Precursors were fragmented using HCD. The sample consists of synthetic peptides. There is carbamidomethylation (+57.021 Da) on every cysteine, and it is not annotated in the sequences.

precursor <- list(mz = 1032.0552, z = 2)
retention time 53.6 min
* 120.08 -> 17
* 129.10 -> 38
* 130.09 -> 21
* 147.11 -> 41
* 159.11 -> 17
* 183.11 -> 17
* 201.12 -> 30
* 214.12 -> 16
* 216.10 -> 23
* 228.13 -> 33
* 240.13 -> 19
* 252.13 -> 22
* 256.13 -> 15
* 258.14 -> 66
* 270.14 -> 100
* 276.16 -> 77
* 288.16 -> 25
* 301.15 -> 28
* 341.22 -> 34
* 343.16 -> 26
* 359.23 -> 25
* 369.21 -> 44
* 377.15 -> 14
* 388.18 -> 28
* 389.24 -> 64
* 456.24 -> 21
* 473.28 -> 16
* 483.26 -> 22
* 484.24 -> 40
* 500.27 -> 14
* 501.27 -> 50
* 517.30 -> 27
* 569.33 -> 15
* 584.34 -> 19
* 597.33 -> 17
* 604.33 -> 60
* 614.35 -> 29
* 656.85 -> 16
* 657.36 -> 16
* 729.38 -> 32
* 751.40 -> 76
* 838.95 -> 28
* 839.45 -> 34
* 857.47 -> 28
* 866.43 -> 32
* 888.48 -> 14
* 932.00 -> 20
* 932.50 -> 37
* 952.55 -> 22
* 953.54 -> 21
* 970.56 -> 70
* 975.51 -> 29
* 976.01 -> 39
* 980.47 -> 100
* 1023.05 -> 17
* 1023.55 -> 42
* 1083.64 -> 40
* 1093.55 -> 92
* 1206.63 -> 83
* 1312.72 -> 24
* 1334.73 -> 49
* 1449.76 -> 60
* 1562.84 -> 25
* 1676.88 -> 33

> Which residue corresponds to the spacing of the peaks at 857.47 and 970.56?
With a residue mass of 113.08, leucine or isoleucine (L/I) matches the gap of 113.09.

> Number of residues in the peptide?
Residues: 18.

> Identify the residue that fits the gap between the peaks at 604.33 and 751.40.
The spacing comes out at 147.07. That corresponds to phenylalanine (F), residue mass 147.07.

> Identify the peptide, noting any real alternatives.
- ISSVNLDKLINDFSQIEK: high

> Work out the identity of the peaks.
y1 (147.11) | y2 (276.16) | y3 (389.24) | y4 (517.30) | y5 (604.33) | y6 (751.40) | y7 (866.43) | y8 (980.47) | y9 (1093.55) | y10 (1206.63) | y11 (1334.73) | y12 (1449.76) | y13 (1562.84) | y14 (1676.88) | y14++ (838.95) | y15++ (888.48) | y16++ (932.00) | y17++ (975.51) | b2 (201.12) | b3 (288.16) | b5 (501.27) | b6 (614.35) | b7 (729.38) | b8 (857.47) | b9 (970.56) | b10 (1083.64) | b12 (1312.72) | b12++ (656.85) | y1-H2O (129.10) | y1-NH3 (130.09) | y2-H2O (258.14) | y4-NH3 (500.27) | b2-H2O (183.11) | b3-H2O (270.14) | b4-H2O (369.21) | b5-H2O (483.26) | b5-NH3 (484.24) | b6-NH3 (597.33) | b9-H2O (952.55) | a5 (473.28) | parent-H2O++ (1023.05) | parent-NH3++ (1023.55) | VN internal (214.12) | SQ internal (216.10) | NL internal (228.13) | SVN internal (301.15) | LIN internal (341.22) | NLD internal (343.16) | NDF internal (377.15) | SSVN internal (388.18) | LIND internal (456.24) | imm F (120.08) | b12++ 13C (657.36) | y14++ 13C (839.45) | y16++ 13C (932.50) | y17++ 13C (976.01)

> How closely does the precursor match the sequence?
m/z (calc) = 1032.0546; error = +0.6 ppm.

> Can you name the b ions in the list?
b2, b3, b5, b6, b7, b8, b9, b10 and b12.

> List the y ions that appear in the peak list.
y1, y2, y3, y4, y5, y6, y7, y8, y9, y10, y11, y12, y13, y14, y15, y16 and y17.